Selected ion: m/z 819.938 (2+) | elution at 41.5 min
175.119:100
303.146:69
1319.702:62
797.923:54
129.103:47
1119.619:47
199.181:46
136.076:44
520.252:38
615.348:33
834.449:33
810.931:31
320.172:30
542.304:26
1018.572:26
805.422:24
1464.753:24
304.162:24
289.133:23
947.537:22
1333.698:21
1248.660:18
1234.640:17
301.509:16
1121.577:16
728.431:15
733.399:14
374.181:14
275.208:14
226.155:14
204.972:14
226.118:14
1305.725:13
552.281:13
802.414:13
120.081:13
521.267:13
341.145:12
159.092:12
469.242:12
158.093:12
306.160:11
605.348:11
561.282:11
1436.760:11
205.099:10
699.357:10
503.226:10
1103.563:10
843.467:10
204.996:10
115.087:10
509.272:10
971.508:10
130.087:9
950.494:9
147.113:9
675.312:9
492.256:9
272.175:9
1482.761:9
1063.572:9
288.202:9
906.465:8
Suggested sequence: YRAETAITQSLVMR, high
Modified residues: none; Share of listed intensity explained: 58%; Residues the ladder does not order: Y1-R2
Fragment ions: 136.076: imm Y, 158.093: y1-17, 175.119: y1, 289.133: y2-17, 303.146: b2-17, 306.160: y2, 320.172: b2, 374.181: b3-17, 492.256: a4, 503.226: b4-17, 520.252: b4, 552.281: b10-18(2+), 561.282: b10(2+), 605.348: y5, 675.312: b6-17, 733.399: y6, 805.422: b7, 810.931: parent-18(2+), 834.449: y7, 906.465: b8, 947.537: y8, 1018.572: y9, 1119.619: y10, 1234.640: b11, 1248.660: y11, 1305.725: a12, 1319.702: y12, 1333.698: b12, 1436.760: a13, 1464.753: b13

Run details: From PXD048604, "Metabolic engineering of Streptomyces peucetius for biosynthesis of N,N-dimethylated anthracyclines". Derived from Streptomyces peucetius subsp. caesius. Digestion enzyme: trypsin. Instrument used: Q Exactive HF. Fragmentation used: HCD.